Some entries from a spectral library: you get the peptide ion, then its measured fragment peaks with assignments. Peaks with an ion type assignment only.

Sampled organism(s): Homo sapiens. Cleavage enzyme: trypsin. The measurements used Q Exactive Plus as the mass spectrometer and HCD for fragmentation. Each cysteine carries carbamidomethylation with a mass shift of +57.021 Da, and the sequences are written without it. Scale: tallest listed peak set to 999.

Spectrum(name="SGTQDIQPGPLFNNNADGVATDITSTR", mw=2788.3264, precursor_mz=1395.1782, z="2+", mz=[155.081, 175.120, 212.103, 230.114, 244.094, 276.166, 345.142, 356.156, 357.177, 363.202, 374.166, 464.246, 471.181, 489.194, 577.331, 584.266, 602.276, 692.356, 793.405, 864.446, 1020.533, 1030.506, 1135.556, 1206.595, 1320.629, 1321.643, 1417.653, 1434.686, 1548.727, 1695.794, 1962.944, 2042.969, 2043.977, 2060.023], relInt=[156, 360, 92, 92, 156, 81, 81, 146, 83, 100, 104, 172, 246, 255, 587, 154, 122, 182, 138, 321, 999, 149, 182, 140, 97, 108, 146, 159, 238, 110, 105, 93, 138, 551], ion=["int(PG)", "y1", "int(TQ-18)", "int(TQ)", "int(QD)", "y2", "int(TQD)", "b4-18", "int(QDI)", "y3", "b4", "y4", "b5-18", "b5", "y5", "b6-18", "b6", "y6", "y7", "y8", "y10", "y20^2", "y11", "y12", "y13", "y13 M+1", "y14-17", "y14", "y15", "y16", "y19", "y20-17", "y20-17 M+1", "y20"])
Probability correct: 0.99

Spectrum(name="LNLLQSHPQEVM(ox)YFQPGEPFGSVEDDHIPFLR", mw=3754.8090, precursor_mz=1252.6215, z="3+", mz=[120.081, 136.076, 155.081, 175.119, 187.071, 217.134, 226.119, 227.102, 228.134, 242.150, 245.129, 284.123, 341.218, 355.161, 454.232, 515.300, 532.325, 580.806, 645.409, 778.457, 782.467, 806.464, 814.905, 897.491, 1012.516, 1031.562, 1141.567, 1160.608, 1231.687, 1240.616, 1259.677, 1327.652, 1384.688, 1406.696, 1531.744, 1610.773, 1611.786, 1628.818, 1716.850, 1780.893, 1814.883, 1844.901, 1911.936], relInt=[342, 310, 147, 204, 73, 177, 85, 72, 473, 75, 104, 312, 222, 68, 111, 78, 999, 82, 129, 124, 747, 220, 248, 344, 189, 78, 178, 191, 83, 125, 201, 116, 187, 94, 70, 74, 81, 541, 71, 112, 93, 112, 367], ion=["immonium F", "immonium Y", "int(PG)", "y1", "int(GE)", "int(PF-28)", "int(PQ)", "int(EP)", "b2", "int(LQ)", "int(PF)", "int(PGE)", "b3", "int(PQE)", "int(PQEV)", "y4-17", "y4", "b10^2", "y5", "a7", "y6", "b7", "y14^2", "y7", "y8", "b9", "y9", "b10", "a11", "y10", "b11", "y11", "y12", "b12", "y13", "y14-18", "y14-17", "y14", "b14", "b15-64", "y16", "b15", "y17"])
Probability correct: 0.99